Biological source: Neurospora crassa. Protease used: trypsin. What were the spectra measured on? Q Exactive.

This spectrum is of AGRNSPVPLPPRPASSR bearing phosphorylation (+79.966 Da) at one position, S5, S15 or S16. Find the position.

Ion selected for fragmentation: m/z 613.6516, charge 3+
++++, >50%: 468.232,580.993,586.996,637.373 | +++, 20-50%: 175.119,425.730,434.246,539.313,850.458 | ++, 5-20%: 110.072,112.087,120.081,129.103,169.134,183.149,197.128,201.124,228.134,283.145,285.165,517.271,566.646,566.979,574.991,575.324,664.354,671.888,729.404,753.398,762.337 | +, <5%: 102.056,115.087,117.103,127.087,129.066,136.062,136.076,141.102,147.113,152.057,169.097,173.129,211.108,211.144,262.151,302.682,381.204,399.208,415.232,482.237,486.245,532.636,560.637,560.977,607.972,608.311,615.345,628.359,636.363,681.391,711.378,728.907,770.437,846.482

The modified residue is S5: AGRNS[Phospho]PVPLPPRPASSR. Evidence: y8 2+ at 434.246, y10 2+ at 539.313 and y12 2+ at 637.373. Fits S5. Does not fit S15. The evidence from y8 2+ at 434.246, y10 2+ at 539.313 and y12 2+ at 637.373 fits S5 and not S16.

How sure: near certain
Assigned peaks:
immonium R-NH3: 112.087
b2: 129.066
internal-PA-CO: 141.102
internal-PA: 169.097
internal-PV-CO: 169.134
y1: 175.119
internal-PL-CO: 183.149
internal-PV: 197.128
internal-PL: 211.144
y2: 262.151
b6-H3PO4 2+: 283.145
b3: 285.165
b4-H2O: 381.204
b4: 399.208
y8-NH3 2+: 425.730
y8 2+: 434.246
b5-H3PO4: 468.232
y5: 517.271
y10 2+: 539.313
precursor-H3PO4 3+: 580.993
precursor-NH3 3+: 607.972
precursor-NH3 3+ isotope: 608.311
y12-H2O 2+: 628.359
y12 2+: 637.373
b7-H3PO4: 664.354
y13-H3PO4 2+: 671.888
y14-H3PO4 2+: 728.907
y7-NH3: 753.398
b7: 762.337
y7: 770.437
y8-NH3: 850.458